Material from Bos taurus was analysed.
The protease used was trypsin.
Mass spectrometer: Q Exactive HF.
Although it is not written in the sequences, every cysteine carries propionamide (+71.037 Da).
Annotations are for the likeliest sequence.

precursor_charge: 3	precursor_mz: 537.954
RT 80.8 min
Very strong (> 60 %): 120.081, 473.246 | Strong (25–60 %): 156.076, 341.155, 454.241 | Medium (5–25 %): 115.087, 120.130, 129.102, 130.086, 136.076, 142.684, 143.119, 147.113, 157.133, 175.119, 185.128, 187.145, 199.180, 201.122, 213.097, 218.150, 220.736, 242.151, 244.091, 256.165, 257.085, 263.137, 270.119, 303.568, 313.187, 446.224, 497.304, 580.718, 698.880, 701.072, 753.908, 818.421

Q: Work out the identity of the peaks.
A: y(1) +H = 156.076, y(2) +G = 213.097, y(3) +G = 270.119, y(4) +A = 341.155, y(5) +I = 454.241, b(2) +IA = 185.128, b(3) +A = 256.165, b(5) +LQ = 497.304, a(2) = 157.133, int. LQ = 242.151, int. DQ = 244.091, int. ALQ = 313.187, Imm-F = 120.081

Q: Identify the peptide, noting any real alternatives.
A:
  IAALQSFADQLIAGGH (confidence 99%)

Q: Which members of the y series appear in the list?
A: y1, y2, y3, y4 and y5.